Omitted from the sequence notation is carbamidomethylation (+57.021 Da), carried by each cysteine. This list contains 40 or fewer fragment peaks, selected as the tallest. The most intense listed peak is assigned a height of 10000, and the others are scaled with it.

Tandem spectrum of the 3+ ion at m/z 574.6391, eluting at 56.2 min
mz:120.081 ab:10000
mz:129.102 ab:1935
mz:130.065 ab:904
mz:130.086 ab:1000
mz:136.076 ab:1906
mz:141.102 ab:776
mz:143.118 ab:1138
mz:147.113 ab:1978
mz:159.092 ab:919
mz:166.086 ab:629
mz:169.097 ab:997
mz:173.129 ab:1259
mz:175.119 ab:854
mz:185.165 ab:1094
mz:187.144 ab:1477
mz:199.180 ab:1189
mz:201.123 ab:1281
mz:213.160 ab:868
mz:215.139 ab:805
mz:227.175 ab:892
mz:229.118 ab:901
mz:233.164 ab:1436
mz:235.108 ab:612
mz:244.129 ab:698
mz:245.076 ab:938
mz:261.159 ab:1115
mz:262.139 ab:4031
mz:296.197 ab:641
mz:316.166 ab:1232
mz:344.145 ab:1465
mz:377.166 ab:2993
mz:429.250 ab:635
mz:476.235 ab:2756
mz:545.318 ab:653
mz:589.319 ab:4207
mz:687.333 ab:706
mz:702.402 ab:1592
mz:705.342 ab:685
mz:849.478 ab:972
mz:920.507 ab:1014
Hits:
- ITVEDFPAFILVDDK: 99%
Elemental formula: C81H124N16O25; Explained intensity: 88%; Backbone bonds with an ion: 10 of 14; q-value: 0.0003; Observed mass: 1720.895 Da
Peaks accounted for: 120.081 -> imm F; 129.102 -> y1-H2O; 130.086 -> y1-NH3; 141.102 -> int(PA-CO); 147.113 -> y1; 169.097 -> int(PA); 173.129 -> int(TV-CO); 185.165 -> int(LV-CO); 187.144 -> a2; 199.180 -> int(IL-CO); 201.123 -> int(TV); 213.160 -> int(LV); 215.139 -> b2; 227.175 -> int(IL); 229.118 -> int(VE); 233.164 -> int(FI-CO); 244.129 -> y2-H2O; 245.076 -> int(ED); 261.159 -> int(FI); 262.139 -> y2; 296.197 -> b3-H2O; 316.166 -> int(FPA); 344.145 -> int(VED); 377.166 -> y3; 429.250 -> int(PAFI); 476.235 -> y4; 589.319 -> y5; 687.333 -> b6-H2O; 702.402 -> y6; 705.342 -> b6; 849.478 -> y7; 920.507 -> y8

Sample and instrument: Digestion of the proteins employed trypsin. The measurements used Q Exactive as the mass spectrometer and HCD for fragmentation.